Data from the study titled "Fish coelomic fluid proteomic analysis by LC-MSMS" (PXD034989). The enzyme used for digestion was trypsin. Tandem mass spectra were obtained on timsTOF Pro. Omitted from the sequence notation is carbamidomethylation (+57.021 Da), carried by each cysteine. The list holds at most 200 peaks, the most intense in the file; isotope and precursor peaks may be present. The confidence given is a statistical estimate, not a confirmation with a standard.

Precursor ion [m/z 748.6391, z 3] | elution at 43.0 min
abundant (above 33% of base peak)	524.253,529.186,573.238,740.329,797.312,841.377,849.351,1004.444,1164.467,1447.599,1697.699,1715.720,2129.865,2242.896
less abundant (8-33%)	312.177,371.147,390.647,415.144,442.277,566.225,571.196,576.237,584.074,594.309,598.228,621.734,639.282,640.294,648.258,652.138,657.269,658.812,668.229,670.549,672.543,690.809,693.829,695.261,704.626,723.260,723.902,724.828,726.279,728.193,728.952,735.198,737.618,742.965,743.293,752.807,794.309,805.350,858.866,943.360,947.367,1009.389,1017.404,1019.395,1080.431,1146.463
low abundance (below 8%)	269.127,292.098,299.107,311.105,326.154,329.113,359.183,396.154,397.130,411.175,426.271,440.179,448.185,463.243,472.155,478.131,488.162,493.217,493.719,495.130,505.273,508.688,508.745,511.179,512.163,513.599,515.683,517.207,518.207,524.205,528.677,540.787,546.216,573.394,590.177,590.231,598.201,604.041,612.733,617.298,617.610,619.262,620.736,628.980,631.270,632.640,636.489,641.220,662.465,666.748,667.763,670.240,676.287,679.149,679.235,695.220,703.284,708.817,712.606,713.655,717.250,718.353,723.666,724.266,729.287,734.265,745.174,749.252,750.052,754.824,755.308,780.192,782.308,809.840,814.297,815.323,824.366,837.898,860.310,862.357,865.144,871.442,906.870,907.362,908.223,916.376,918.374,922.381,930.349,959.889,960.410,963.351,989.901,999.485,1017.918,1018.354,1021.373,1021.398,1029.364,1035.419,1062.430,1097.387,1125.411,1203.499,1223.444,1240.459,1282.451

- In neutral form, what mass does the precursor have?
  2242.895 Da, the result of (m/z minus 1.00728) times 3.

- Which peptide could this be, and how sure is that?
  NPDSDPNGPWCYTTDPDHR
Conf.: confident, 99%
Next best: nothing close

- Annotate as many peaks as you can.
  y2 +HR (312.177), y4 +PD (524.253), y5 +D (639.282), y6 +T (740.329), y7 +T (841.377), y8 +Y (1004.444), y9 +C (1164.467), y11 +PW (1447.599), y12^2+ +G (752.807), y13^2+ +N (809.840), y14 +P (1715.720), y18 (2129.865), b5 (529.186), b8 +PNG (797.312), b10 +PW (1080.431), b11 +C (1240.459), y8-H2O^2+ (493.719), y9-H2O (1146.463), y14-H2O (1697.699), y14-H2O^2+ (849.351), y15-H2O^2+ (906.870), b4-H2O (396.154), b4-NH3 (397.130), b5-H2O (511.179), b5-NH3 (512.163), b7-NH3 (723.260), b10-H2O (1062.430), b11-NH3 (1223.444), parent-NH3^3+ (742.965), internal PDSD (415.144), b7-NH3 iso1 (724.266), parent-NH3^3+ iso1 (743.293)